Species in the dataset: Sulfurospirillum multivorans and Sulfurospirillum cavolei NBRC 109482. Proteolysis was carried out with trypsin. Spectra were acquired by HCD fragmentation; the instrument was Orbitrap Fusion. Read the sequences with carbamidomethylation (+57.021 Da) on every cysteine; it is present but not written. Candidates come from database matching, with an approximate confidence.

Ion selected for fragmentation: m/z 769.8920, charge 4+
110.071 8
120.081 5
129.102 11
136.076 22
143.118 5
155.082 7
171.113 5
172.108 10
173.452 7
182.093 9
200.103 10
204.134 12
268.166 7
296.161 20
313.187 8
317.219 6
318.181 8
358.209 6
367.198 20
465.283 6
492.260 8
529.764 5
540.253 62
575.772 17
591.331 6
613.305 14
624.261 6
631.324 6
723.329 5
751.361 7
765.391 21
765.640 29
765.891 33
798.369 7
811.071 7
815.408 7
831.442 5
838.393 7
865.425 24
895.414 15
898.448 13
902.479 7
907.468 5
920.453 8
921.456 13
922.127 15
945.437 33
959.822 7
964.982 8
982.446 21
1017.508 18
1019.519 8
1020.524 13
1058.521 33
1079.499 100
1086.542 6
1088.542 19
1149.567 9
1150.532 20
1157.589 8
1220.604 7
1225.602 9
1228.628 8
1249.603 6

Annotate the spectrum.
y4 (358.209); y6 (631.324); y8 (831.442); y9 (902.479); y10 (1017.508); y11 (1088.542); y12 (1225.602); y12 2+ (613.305); y15 2+ (815.408); y17 2+ (907.468); y18 2+ (964.982); y20 2+ (1086.542); y23 3+ (811.071); y24 3+ (865.425); y25 3+ (898.448); y26 3+ (922.127); y27 3+ (959.822); b2 (200.103); b3 (313.187); y1-H2O (129.102); y19-NH3 2+ (1020.524); b2-H2O (182.093); b3-NH3 (296.161); b4-NH3 (367.198); b5-H2O (465.283); a2 (172.108); prec-H2O 4+ (765.391); prec-NH3 4+ (765.640); AV-CO internal (143.118); GP internal (155.082); AV internal (171.113); immonium H (110.071); immonium Y (136.076); prec-NH3 4+ isotope (765.891)

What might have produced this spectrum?
QAIAVYSTADKDALYLQHADASICIGGPK (confident)

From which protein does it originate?
Biotin carboxylase (accC, A0AA86AR07, Sulfurospirillum multivorans), residues 28 to 56.

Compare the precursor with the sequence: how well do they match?
The mass error is +1.7 ppm, as the calculated m/z is 769.8907.

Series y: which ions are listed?
y4, y6, y8, y9, y10, y11, y12, y15, y17, y18, y20, y23, y24, y25, y26 and y27.

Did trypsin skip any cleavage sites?
1 missed: after K11.